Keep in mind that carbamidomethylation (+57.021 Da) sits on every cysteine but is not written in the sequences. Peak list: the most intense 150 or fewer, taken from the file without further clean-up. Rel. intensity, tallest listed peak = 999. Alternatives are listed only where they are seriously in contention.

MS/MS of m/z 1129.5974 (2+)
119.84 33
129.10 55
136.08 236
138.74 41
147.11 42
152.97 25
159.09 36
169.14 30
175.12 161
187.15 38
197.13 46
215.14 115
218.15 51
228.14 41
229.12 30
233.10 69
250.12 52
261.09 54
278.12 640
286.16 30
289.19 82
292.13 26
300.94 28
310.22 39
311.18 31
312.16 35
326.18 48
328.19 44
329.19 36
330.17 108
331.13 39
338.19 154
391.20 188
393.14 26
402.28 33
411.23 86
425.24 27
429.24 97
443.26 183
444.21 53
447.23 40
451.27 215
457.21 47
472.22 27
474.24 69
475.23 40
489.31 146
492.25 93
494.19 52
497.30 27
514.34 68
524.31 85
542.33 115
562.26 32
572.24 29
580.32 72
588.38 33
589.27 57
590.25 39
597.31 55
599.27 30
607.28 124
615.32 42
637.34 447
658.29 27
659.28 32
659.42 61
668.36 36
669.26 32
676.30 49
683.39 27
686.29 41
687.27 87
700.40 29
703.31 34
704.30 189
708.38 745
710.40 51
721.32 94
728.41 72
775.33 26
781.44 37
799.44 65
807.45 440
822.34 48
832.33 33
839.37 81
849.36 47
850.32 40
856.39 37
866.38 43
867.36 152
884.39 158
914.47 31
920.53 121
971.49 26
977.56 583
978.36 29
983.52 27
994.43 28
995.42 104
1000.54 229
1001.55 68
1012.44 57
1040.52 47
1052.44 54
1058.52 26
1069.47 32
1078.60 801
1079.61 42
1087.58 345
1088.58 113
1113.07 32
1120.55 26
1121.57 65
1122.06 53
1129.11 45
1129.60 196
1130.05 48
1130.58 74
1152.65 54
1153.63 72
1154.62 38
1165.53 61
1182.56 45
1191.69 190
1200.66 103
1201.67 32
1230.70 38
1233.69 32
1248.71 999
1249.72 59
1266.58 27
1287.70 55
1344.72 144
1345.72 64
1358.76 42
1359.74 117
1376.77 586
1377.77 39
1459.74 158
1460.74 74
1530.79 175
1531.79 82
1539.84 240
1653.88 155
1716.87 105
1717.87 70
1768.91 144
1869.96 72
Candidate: LTLDVWADGSISPEDAVSLAAK
P(correct): 0.99
Alternatives: none
Elemental formula: C100H160N24O35 | Calculated mass: 2257.1478 Da | Mass error: +14.4 ppm | Share of listed intensity explained: 23% | Backbone bonds with an ion: 17 of 21 | Source protein: DNA-directed RNA polymerase subunit alpha (rpoA, A0AAW9K5G6) | Residues: 194-215
Assignments:
129.10: y1-H2O
147.11: y1
159.09: imm(W)
187.15: a2
197.13: b2-H2O
215.14: b2
218.15: y2
289.19: y3
310.22: b3-H2O
402.28: y4
425.24: b4-H2O
443.26: b4
489.31: y5
524.31: b5-H2O
542.33: b5
588.38: y6
659.42: y7
710.40: b6-H2O
728.41: b6
781.44: b7-H2O
799.44: b7
914.47: b8
983.52: y10-NH3
1000.54: y10
1001.55: y10 M+1
1040.52: b10-H2O
1058.52: b10
1087.58: y11
1088.58: y11 M+1
1129.60: precursor 2+
1200.66: y12
1201.67: y12 M+1
1287.70: y13
1344.72: y14
1345.72: y14 M+1
1459.74: y15
1460.74: y15 M+1
1530.79: y16
1531.79: y16 M+1
1716.87: y17
1717.87: y17 M+1
Probable co-eluting peptide: YNLTDNYQGLTGLVAGELYR (2+, m/z 1130.58): y1 175.12, b2 278.12, y2 338.19, b3 391.20, y3 451.27, b4 492.25, y4 580.32, b5 607.28, y5 637.34, y6 708.38, b6 721.32, y7 807.45, b7 884.39, y8 920.53, y9 977.56, b8 1012.44, b9 1069.47, y10 1078.60, b10 1182.56, y11 1191.69, y12 1248.71, y13 1376.77, y14 1539.84, y15 1653.88, y16 1768.91, y17 1869.96

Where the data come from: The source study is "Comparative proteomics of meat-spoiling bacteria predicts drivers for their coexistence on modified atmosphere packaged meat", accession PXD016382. Experimental condition: material: bacterial cells; medium: meat simulation medium; time: exponential growth phase. Proteins were cut into peptides with trypsin. Mass spectrometer: Q Exactive HF-X. Fragmentation method: HCD.